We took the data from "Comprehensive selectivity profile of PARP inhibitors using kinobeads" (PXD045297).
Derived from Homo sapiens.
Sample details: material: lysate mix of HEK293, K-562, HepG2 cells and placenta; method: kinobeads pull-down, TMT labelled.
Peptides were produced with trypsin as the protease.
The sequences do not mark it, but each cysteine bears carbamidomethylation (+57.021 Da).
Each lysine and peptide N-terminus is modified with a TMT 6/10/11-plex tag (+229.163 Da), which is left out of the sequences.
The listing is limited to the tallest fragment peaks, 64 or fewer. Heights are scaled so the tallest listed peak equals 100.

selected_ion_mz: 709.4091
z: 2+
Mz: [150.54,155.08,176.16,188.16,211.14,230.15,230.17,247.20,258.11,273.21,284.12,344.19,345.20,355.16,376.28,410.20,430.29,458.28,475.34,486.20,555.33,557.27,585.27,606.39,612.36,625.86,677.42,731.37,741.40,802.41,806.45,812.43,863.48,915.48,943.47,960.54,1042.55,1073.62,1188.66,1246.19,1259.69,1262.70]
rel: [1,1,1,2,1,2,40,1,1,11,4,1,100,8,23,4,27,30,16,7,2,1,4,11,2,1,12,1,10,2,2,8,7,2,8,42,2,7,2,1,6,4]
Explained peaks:
  376.28 y1 +K
  475.34 y2 +V
  606.39 y3 +M
  677.42 y4 +A
  863.48 y6 +GE
  960.54 y7 +P
  1073.62 y8 +I
  345.20 b1 +D
  458.28 b2 +I
  555.33 b3 +P
  612.36 b4 +G
  741.40 b5 +E
  812.43 b6 +A
  943.47 b7 +M
  1042.55 b8 +V
  430.29 a2
  915.48 a7
  155.08 PG internal
  211.14 IP internal
  258.11 GEA internal
  284.12 PGE internal
  355.16 PGEA internal
  486.20 PGEAM internal
  585.27 PGEAMV internal
  230.17 cleaved tag
Proposed sequence: DIPGEAMVK
Match confidence: very strong
Could also be: none
PTMs: only the fixed ones | Mass error: -1.1 ppm | From protein: Casein kinase II subunit beta (CSNK2B, P67870) | Specificity: one end was not made by the enzyme | Residues the ladder does not order: none